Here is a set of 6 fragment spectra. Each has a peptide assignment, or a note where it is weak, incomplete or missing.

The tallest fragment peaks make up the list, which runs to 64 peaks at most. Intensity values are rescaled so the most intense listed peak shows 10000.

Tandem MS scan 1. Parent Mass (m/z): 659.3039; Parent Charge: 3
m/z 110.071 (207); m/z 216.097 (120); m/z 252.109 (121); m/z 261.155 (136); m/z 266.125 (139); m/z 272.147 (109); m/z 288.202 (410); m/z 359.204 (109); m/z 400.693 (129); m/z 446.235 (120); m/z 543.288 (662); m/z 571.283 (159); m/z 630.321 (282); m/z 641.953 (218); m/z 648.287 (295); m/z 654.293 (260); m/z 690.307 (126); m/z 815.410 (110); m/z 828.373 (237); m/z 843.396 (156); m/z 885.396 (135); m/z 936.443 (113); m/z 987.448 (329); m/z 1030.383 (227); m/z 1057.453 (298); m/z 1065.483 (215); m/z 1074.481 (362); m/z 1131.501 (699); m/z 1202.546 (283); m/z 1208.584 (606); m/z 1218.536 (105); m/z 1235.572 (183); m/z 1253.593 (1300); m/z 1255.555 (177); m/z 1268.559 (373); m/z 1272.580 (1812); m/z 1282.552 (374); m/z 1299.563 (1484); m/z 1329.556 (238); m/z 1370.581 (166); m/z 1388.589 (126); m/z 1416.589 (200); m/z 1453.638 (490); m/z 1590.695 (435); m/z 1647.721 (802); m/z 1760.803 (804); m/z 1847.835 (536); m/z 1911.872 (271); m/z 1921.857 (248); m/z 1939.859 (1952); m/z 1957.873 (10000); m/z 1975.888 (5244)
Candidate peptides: no reliable match

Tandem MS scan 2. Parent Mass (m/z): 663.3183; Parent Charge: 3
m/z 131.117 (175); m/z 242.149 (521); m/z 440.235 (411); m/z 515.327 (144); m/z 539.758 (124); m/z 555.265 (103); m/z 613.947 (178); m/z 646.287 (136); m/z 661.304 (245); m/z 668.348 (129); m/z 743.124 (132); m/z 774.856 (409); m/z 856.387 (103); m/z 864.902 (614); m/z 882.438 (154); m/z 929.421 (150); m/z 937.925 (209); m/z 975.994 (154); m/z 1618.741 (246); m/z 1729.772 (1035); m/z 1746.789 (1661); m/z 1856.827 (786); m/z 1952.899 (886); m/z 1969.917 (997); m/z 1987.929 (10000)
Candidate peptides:
1. LQQELDDLLVDLDHQR and a calcium ion in place of two protons (+37.947 Da), position not fixed by the fragments | weak, 40%
Ion assignments: prec 1987.929; y14 1746.789; y14-17 1729.772; y15-18 1856.827; y14-18^2 864.902; b2 242.149; y3 440.235; y13 1618.741; y15^2 937.925; y7 882.438; y15-17^2 929.421; y5 668.348; y4 555.265

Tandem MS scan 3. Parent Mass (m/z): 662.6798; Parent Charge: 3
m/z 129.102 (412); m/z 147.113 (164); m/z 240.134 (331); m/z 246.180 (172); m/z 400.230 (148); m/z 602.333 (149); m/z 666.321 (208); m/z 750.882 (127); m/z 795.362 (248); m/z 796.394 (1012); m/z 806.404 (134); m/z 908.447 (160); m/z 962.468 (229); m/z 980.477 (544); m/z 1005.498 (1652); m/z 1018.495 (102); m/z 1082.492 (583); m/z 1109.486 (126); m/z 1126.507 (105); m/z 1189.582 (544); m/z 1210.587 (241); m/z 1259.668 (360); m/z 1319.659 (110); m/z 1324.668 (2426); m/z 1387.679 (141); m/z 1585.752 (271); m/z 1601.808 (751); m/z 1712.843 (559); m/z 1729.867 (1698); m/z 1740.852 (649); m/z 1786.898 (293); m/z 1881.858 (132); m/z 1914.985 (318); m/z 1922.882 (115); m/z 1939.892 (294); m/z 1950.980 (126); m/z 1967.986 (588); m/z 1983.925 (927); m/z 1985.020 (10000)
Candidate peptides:
1. (+57.02)-AKQTLENERGELANEVK | weak, 55%
2. AK(+57.02)QTLENERGELANEVK | very weak, 20%
Ion assignments, taking the likeliest candidate: y15 1729.867; y14 1601.808; b15 1740.852; y15-17 1712.843; y1-18 129.102; b2-17 240.134; y2 246.180; y1 147.113; y12 1387.679; b14^2 806.404; y13^2 750.882

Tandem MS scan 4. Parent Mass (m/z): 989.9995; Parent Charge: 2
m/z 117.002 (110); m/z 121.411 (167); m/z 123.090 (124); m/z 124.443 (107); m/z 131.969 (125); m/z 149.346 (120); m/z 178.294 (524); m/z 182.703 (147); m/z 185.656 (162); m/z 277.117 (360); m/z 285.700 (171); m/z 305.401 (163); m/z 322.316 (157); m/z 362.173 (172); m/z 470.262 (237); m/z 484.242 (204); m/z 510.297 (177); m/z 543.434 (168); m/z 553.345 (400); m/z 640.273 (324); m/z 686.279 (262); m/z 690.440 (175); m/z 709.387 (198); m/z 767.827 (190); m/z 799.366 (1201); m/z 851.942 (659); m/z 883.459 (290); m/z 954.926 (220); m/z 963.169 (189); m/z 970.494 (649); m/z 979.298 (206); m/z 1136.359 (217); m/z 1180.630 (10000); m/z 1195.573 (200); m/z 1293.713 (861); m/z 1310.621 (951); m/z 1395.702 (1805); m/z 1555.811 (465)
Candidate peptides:
1. EFFN(+0.98)FLPLSSQDPAPIR | strong, 90%
Modifications: deamidation on N4
Ion assignments: y11 1180.630; b6 799.366; y12 1293.713; y15^2 851.942; y9 970.494; y14 1555.811; y5 553.345; b2 277.117; y8 883.459; b5 686.279

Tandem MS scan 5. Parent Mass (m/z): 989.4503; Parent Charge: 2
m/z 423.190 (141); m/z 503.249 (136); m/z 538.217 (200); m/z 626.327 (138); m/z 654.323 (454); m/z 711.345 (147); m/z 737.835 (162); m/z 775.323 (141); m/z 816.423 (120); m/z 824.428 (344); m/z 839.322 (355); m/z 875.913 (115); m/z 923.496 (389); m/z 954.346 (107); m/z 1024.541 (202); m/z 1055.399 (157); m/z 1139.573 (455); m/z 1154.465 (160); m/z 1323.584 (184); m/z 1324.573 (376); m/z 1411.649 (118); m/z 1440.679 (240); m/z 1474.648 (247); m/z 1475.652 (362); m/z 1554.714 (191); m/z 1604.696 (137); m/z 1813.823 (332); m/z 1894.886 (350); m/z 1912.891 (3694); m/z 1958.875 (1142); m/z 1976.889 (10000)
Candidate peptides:
1. YPIEHGIITN(+0.98)WDDM(+15.99)EK | strong, 90%
Modifications: deamidation on N10 and oxidation on M14
Ion assignments: b10 1139.573; b11-18^2 654.323; b8 923.496; y12 1475.652; y6 839.322; b12 1440.679; b9 1024.541; y4 538.217; y8 1055.399; y6-64 775.323; y3 423.190; y13 1604.696; b4 503.249; y12-64 1411.649; y7 954.346

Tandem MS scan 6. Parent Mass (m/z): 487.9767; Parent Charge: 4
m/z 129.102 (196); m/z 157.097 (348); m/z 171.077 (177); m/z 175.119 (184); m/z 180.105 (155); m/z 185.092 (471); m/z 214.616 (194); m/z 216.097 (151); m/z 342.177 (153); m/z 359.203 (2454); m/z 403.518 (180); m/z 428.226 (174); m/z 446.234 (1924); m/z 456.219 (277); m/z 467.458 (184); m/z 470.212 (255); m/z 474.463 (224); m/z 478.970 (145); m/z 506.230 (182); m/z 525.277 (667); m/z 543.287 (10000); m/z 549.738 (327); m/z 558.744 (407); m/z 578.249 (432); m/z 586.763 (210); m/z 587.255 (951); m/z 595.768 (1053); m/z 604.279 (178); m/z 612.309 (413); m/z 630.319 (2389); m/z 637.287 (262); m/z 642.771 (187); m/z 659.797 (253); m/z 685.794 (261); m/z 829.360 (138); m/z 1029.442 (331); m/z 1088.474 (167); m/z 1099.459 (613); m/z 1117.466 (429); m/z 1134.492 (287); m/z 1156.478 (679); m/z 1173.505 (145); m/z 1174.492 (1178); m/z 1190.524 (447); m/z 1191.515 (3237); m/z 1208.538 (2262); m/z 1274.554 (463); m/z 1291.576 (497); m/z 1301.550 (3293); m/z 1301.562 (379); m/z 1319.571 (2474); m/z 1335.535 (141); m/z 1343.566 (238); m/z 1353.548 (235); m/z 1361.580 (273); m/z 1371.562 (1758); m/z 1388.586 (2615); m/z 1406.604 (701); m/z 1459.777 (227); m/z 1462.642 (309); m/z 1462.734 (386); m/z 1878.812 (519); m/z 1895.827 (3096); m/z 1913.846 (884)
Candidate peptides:
1. QSLGHGQ(+0.98)HGSGSGQSPSPSR | moderate, 75%
Ion assignments: y5 543.287; b13 1191.515; b15-18 1388.586; b14 1319.571; y3 359.203; y6 630.319; y4 446.234; b13-17 1174.492; b13-18^2 587.255; b15 1406.604; y5-18 525.277; a14 1291.576; internal SP 185.092; b12-17 1117.466; y6-18 612.309; b12-18^2 558.744; b14-18 1301.562; internal SP-28 157.097; b11-18 1029.442; b12 1134.492; y4-18^2 214.616; y1 175.119; b5-17 506.230; y4-18 428.226; y3^2 180.105; y3-17 342.177; b2 216.097; b13-18 1173.505; b8-17 829.360

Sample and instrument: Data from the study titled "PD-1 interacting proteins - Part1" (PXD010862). The material is from Mus musculus. Protein cleavage by trypsin. Acquired on Orbitrap Fusion Lumos. These are deconvoluted peaks, so an ion of higher charge, the precursor included, can appear at its 1+ m/z.